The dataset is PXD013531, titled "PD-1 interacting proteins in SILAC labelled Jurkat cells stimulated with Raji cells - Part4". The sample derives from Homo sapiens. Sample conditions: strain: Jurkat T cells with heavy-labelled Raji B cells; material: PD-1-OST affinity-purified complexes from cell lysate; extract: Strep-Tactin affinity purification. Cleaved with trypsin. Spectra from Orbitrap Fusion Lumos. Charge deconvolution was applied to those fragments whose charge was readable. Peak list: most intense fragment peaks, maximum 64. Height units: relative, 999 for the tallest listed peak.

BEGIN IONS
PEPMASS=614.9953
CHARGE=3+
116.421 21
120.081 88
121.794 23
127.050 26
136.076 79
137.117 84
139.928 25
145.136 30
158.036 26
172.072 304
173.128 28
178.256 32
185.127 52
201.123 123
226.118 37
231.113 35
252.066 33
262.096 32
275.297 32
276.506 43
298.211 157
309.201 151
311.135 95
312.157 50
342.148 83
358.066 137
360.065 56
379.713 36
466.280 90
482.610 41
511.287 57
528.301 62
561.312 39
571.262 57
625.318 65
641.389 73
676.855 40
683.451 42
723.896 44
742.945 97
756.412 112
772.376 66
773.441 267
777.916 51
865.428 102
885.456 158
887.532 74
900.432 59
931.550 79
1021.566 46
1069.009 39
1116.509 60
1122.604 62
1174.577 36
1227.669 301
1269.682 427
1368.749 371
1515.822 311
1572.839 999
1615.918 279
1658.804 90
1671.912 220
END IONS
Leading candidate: GNVGFVFTK[Label:13C(6)15N(2)]EDLTEIR[Label:13C(6)15N(4)]
Estimated confidence: 99%
PTMs: a heavy SILAC label on K9 and a heavy SILAC label on R16
Monoisotopic mass: 1841.9642 Da
Intensity explained: 53%
Neutral mass: 1841.964 Da
Order taken from the database: G1-N2, T13-E14
Fragment annotation:
185.127	y1 +R[Label:13C(6)15N(4)]
298.211	y2 +I
528.301	y4 +TE
641.389	y5 +L
756.412	y6 +D
885.456	y7 +E
1021.566	y8 +K[Label:13C(6)15N(2)]
511.287	y8++
1122.604	y9 +T
1269.682	y10 +F
1368.749	y11 +V
1515.822	y12 +F
1572.839	y13 +G
1671.912	y14 +V
172.072	b2 +GN
777.916	y13-H2O++
311.135	b4-NH3
120.081	Imm-F